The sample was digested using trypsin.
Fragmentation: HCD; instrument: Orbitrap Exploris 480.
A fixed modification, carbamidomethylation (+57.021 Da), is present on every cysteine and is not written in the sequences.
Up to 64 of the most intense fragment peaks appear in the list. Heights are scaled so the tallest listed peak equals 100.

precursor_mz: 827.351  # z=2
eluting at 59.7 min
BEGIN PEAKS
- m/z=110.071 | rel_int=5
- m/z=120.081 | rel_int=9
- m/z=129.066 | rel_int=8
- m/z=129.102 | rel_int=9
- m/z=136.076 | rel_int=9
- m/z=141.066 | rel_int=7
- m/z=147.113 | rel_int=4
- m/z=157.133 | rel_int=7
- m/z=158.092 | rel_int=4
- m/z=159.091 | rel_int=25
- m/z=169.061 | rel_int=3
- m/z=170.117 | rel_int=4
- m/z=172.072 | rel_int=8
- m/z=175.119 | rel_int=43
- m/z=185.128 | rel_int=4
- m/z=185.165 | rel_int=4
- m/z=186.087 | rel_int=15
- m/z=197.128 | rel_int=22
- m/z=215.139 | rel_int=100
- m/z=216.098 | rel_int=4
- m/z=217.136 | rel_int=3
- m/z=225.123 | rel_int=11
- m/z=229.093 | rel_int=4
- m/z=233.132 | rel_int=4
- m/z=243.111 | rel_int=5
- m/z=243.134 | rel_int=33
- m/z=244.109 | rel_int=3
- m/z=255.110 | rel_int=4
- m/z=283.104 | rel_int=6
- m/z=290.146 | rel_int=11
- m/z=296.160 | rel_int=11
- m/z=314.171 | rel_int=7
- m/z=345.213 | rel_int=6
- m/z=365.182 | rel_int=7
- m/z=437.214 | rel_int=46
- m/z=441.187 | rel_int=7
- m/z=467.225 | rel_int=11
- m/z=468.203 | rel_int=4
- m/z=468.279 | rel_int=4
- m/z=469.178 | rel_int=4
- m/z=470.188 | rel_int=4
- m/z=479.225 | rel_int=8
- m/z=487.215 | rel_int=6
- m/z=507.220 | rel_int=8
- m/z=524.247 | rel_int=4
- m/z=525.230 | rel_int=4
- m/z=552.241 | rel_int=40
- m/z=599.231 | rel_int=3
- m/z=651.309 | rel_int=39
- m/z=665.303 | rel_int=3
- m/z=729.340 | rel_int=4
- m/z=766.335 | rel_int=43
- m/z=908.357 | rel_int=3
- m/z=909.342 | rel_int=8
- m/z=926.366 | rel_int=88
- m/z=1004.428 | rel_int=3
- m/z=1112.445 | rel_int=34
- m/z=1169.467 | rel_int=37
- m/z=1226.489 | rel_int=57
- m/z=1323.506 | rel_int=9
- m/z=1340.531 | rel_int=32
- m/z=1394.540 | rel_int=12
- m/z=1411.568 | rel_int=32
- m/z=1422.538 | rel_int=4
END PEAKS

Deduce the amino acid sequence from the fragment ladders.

With m/z 827.351 and charge 2+, the precursor has a neutral mass of 1652.687 Da.

The y series goes from the C-terminus, and its starting value is water plus a proton (19.018):
y1 175.119: +156.101 = R
y2 290.146: +115.027 = D
y3 437.214: +147.068 = F
y4 552.241: +115.027 = D
y5 651.309: +99.068 = V
y6 766.335: +115.026 = D
y7 926.366: +160.031 = C(+57.02)
y8 1112.445: +186.079 = W
y9 1169.467: +57.022 = G
y10 1226.489: +57.022 = G
y11 1340.531: +114.042 = N
y12 1411.568: +71.037 = A
Subtract the last y ion from the whole peptide (MH+): 242.13 = a gap that may be E + L/I, or K + N (this step gives no order)

b ladder (N-terminus first), start = proton (1.007):
b2 243.134: +242.127 = a gap that may be E + L/I, or K + N (this step gives no order)
b3 314.171: +71.037 = A

These singly charged ions give only part of the sequence: <gap 242.127>ANGGWCDVDFDR.

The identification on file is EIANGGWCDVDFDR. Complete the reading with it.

- EI: calculated 242.127, observed 242.127
Whole peptide: calculated 1652.689 Da, measured 1652.687.

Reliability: high, 99%
Peaks accounted for: 120.08: imm(F) | 157.13: internal-IA-CO | 158.09: y1-NH3 | 159.09: imm(W) | 172.07: internal-NG | 175.12: y1 | 185.13: internal-IA | 186.09: internal-AN | 215.14: a2 | 225.12: b2-H2O | 229.09: internal-NGG | 243.11: internal-ANG | 243.13: b2 | 244.11: internal-GW | 290.15: y2 | 296.16: b3-H2O | 314.17: b3 | 437.21: y3 | 467.23: b5-H2O | 468.20: b5-NH3 | 524.25: b6-H2O | 525.23: b6-NH3 | 552.24: y4 | 651.31: y5 | 766.34: y6 | 908.36: y7-H2O | 909.34: y7-NH3 | 926.37: y7 | 1112.45: y8 | 1169.47: y9 | 1226.49: y10 | 1323.51: y11-NH3 | 1340.53: y11 | 1394.54: y12-NH3 | 1411.57: y12